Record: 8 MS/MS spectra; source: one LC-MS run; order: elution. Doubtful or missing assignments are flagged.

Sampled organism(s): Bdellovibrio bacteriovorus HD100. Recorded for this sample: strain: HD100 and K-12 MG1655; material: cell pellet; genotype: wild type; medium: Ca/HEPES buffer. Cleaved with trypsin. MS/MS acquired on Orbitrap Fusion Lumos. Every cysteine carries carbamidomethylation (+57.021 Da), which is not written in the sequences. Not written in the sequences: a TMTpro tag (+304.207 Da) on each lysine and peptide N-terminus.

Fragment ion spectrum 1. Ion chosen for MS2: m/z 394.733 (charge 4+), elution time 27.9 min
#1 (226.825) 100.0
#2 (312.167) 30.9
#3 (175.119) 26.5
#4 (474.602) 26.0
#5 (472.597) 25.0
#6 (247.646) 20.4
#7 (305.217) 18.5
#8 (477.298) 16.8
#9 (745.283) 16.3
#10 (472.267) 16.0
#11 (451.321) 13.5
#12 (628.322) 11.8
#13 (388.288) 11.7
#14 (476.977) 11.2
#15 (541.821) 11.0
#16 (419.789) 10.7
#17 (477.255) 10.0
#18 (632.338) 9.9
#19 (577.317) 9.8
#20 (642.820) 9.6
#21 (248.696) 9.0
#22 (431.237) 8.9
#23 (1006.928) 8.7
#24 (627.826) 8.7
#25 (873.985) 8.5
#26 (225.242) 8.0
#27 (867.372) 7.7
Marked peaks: 175.119 is y1 +R, 247.646 is y3(2+) +YR, 312.167 is y4(2+) +E, 419.789 is b2(2+) +TK, 477.298 is b3(2+) +D, 541.821 is b4(2+) +E, 477.255 is y3-NH3, 577.317 is y6-NH3(2+), 305.217 is whole tag
Suggested sequence: TKDEYRR (0.80)

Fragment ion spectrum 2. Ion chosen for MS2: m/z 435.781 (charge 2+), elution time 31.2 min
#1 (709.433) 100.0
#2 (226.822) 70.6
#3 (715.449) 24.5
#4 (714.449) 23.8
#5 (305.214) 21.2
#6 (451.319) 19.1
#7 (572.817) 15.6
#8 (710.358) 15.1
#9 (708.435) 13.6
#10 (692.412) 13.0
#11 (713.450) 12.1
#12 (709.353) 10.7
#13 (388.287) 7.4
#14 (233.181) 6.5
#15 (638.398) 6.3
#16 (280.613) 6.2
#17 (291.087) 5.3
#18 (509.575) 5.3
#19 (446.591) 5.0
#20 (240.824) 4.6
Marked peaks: none made
Suggested sequence: not identified

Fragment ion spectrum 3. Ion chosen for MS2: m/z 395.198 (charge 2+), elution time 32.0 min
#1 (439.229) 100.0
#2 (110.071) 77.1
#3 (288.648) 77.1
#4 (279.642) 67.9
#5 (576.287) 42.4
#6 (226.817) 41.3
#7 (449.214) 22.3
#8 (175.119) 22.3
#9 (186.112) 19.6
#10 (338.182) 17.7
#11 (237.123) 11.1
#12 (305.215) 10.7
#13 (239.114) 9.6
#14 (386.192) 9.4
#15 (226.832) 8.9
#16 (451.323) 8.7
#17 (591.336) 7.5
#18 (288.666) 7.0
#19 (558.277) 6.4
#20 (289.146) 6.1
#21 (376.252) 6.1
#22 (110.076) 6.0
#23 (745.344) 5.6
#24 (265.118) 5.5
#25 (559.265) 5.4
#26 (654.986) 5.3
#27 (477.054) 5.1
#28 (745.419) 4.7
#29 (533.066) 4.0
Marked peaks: none made
Suggested sequence: unassigned

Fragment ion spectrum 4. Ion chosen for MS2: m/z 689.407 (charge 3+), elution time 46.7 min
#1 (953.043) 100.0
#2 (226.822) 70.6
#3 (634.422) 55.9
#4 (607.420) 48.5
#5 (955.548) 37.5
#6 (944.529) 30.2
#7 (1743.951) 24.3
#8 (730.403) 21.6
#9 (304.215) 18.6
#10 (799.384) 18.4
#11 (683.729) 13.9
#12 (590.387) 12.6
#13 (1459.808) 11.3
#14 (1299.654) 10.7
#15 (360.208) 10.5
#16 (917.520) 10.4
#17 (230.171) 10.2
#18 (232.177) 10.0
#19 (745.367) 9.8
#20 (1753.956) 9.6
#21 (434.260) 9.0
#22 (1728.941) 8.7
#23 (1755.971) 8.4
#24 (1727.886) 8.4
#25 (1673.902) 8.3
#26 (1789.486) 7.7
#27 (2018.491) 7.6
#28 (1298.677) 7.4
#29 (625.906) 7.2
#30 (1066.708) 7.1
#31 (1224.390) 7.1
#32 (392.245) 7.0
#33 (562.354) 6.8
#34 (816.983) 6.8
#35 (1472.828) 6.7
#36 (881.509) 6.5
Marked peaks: 607.420 is y2 +KR, 304.215 is y2(2+), 634.422 is y5(2+) +LKD, 816.983 is y8(2+) +YSD, 434.260 is b1 +E, 799.384 is b4 +YSD, 1459.808 is b7 +LKD, 730.403 is b7(2+), 590.387 is y2-NH3, 625.906 is y5-NH3(2+), 683.729 is prec-NH3(3+)
Suggested sequence: EYSDLKDKR (0.35)

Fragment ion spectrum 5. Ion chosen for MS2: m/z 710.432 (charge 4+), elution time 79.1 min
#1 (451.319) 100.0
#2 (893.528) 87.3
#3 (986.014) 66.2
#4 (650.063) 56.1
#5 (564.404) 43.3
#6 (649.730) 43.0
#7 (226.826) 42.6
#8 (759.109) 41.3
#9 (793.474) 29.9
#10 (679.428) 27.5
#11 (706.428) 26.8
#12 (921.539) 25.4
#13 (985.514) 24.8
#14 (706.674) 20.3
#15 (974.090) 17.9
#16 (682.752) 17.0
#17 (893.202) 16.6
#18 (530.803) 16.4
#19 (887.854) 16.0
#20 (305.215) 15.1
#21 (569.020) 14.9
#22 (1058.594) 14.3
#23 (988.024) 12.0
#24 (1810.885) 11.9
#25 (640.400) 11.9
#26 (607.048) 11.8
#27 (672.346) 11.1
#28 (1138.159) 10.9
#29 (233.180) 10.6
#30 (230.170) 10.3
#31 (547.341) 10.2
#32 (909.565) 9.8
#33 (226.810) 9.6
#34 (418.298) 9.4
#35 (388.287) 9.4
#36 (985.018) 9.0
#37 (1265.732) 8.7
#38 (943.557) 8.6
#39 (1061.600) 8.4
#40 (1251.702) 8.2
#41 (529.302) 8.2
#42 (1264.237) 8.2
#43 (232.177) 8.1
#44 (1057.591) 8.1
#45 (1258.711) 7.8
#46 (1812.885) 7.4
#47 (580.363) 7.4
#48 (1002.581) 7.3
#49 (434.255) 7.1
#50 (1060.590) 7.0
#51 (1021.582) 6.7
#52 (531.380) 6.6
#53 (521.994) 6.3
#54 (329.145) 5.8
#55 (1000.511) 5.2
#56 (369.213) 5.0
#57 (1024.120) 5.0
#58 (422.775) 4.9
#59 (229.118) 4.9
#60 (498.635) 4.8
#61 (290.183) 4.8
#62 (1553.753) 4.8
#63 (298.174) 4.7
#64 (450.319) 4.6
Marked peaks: 451.319 is y1 +K, 564.404 is y2 +L, 679.428 is y3 +D, 793.474 is y4 +N, 1021.582 is y6 +EV, 434.255 is b1 +E, 547.341 is b2 +I, 1060.590 is b6, 530.803 is b6(2+), 569.020 is b9(3+) +KVI, 909.565 is b10(2+) +L, 974.090 is b11(2+) +E, 649.730 is b11(3+), 682.752 is b12(3+) +V, 1138.159 is b14(2+) +ND, 759.109 is b14(3+), 329.145 is int. VND, 305.215 is whole tag, 650.063 is b11(3+) isotope, 1061.600 is b6 isotope
Suggested sequence: EIIREDKVILEVNDLK (0.95)
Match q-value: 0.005

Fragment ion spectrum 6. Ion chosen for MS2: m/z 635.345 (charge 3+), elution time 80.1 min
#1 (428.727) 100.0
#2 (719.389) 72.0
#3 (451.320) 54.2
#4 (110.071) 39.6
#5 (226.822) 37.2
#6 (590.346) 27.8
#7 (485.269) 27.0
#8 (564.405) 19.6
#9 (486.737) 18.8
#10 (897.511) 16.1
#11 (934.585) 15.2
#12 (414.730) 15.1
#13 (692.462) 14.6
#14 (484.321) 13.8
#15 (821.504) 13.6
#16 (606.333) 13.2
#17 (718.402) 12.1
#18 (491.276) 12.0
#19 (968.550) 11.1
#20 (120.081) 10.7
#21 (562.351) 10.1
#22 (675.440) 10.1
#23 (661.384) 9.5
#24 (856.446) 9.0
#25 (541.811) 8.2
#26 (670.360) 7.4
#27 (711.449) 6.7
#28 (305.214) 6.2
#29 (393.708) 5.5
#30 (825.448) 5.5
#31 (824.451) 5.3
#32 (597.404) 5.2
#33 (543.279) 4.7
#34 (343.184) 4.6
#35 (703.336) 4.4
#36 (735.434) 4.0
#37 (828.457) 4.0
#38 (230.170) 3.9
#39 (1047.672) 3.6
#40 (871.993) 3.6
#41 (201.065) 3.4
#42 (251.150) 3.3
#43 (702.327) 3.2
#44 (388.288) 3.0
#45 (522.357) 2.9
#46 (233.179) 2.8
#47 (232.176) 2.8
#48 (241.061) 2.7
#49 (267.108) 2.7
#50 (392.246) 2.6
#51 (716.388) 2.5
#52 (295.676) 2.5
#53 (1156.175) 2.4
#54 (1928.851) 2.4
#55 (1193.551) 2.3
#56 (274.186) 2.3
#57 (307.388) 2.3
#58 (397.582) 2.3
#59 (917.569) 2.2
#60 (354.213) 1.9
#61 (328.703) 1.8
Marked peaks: 451.320 is y1 +K, 392.246 is b1 +S, 590.346 is b3 +TP, 661.384 is b4 +A, 718.402 is b5 +G, 562.351 is a3, 305.214 is whole tag
Suggested sequence: STPAGGM[Oxidation]YRDPK (0.45)
Likely interfering peptide: EGVEHLLEQIK/3 at m/z 635.04, with 491.276 is b2, 564.405 is y2, 692.462 is y3, 719.389 is b4, 821.504 is y4, 856.446 is b5, 934.585 is y5, 1047.672 is y6

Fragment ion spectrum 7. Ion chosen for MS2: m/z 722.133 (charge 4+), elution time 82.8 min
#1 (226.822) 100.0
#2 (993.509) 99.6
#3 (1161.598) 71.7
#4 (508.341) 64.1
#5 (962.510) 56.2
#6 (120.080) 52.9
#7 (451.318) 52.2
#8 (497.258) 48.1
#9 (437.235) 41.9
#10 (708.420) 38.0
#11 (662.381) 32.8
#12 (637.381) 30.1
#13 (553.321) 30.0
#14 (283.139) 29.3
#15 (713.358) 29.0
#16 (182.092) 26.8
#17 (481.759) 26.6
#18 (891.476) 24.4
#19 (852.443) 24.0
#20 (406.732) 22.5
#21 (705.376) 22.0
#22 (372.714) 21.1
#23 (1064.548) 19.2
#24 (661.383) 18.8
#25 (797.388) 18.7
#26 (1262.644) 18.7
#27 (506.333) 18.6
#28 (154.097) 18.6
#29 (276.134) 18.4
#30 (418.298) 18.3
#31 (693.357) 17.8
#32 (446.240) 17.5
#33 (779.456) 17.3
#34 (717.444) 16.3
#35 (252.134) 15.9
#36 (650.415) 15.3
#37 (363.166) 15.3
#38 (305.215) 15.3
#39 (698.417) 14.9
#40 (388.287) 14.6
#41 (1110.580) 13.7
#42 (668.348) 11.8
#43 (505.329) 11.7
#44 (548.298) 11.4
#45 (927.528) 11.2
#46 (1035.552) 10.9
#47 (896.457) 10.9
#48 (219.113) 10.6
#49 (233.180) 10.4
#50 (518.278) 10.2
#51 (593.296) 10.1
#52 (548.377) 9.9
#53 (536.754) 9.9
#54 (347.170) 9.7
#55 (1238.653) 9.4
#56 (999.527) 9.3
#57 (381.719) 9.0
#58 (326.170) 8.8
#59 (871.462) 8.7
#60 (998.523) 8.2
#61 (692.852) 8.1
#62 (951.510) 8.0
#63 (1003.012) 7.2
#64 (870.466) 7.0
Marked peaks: none made
Suggested sequence: unknown
Part of the spectrum fits: QDLTEAFQFAAEGK/3 at m/z 721.72, with 451.318 is y1, 508.341 is y2, 548.298 is b2, 637.381 is y3, 661.383 is b3, 708.420 is y4, 779.456 is y5, 891.476 is b5, 962.510 is b6

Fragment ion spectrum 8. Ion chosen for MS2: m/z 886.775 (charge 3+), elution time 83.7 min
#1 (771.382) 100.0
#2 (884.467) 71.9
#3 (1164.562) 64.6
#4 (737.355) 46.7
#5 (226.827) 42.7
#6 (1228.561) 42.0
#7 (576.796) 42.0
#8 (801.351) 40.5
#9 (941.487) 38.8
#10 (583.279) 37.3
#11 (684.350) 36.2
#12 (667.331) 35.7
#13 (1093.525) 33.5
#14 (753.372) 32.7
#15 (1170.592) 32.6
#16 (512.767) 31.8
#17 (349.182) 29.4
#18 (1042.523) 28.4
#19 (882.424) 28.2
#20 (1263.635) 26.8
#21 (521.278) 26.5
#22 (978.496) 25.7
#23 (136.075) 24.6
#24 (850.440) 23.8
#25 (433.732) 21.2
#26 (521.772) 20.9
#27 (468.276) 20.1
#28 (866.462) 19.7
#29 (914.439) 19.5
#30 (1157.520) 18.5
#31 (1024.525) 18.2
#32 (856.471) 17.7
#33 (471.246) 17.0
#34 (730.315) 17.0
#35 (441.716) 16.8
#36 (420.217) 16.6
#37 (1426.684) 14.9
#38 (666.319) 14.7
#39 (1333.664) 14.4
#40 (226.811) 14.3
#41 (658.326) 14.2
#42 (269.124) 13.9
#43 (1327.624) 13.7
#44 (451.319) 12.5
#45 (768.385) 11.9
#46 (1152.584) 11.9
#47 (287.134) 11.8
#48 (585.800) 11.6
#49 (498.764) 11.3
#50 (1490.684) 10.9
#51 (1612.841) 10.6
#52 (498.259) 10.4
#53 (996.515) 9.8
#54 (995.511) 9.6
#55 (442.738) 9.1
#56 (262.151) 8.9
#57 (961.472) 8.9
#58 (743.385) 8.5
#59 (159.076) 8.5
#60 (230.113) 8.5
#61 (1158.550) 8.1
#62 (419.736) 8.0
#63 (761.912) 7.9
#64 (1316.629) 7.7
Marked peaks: 468.276 is b1 +Y, 684.350 is b3 +TD, 884.467 is b5 +TV, 941.487 is b6 +G, 1170.592 is b8 +TQ, 1333.664 is b9 +Y, 866.462 is b5-H2O, 1024.525 is b7-H2O, 1152.584 is b8-H2O, 1316.629 is b9-NH3, 856.471 is a5, 269.124 is int. GTQ-H2O, 287.134 is int. GTQ, 136.075 is immonium Y
Suggested sequence: YTDTVGTQYVADQLAMYASTR (0.90)
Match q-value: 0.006